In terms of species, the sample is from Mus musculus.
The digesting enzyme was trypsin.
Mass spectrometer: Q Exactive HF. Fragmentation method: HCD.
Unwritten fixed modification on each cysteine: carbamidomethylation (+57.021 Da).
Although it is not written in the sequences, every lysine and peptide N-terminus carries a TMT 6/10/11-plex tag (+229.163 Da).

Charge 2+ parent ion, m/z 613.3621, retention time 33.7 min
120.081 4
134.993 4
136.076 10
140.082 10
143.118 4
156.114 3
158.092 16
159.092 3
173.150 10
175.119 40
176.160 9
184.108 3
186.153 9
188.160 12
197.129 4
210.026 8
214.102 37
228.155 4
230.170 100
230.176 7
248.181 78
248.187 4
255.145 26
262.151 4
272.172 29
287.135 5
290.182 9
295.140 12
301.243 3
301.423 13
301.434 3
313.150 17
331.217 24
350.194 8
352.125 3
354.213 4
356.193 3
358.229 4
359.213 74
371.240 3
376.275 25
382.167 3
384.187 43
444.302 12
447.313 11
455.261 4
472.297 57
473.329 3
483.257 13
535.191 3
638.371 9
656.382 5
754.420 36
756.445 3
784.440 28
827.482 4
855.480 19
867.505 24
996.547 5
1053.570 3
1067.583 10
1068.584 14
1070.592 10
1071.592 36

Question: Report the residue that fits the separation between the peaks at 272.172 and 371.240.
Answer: The spacing of 99.068 matches valine (V), whose residue mass is 99.068.

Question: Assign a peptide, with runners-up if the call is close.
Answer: EIPSQAVPR 0.99

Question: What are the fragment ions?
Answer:
mz,ion
175.119,y1 +R
272.172,y2 +P
371.240,y3 +V
754.420,y7
867.505,y8 +I
359.213,b1 +E
472.297,b2 +I
656.382,b4 +PS
784.440,b5 +Q
855.480,b6 +A
158.092,y1-NH3
255.145,y2-NH3
354.213,y3-NH3
638.371,b4-H2O
331.217,a1
444.302,a2
756.445,a5
827.482,a6
197.129,internal VP
287.135,internal SQA
295.140,internal PSQ-H2O
313.150,internal PSQ
384.187,internal PSQA
483.257,internal PSQAV
230.170,intact tag

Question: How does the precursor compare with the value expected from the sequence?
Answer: That is an error of +5.5 ppm, since the calculated m/z is 613.3587.

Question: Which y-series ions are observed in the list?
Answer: y1, y2, y3, y7 and y8.

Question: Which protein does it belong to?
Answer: Centrobin (Cntrob, Q8CB62), residues 848 to 856.

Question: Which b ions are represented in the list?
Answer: b1, b2, b4, b5 and b6.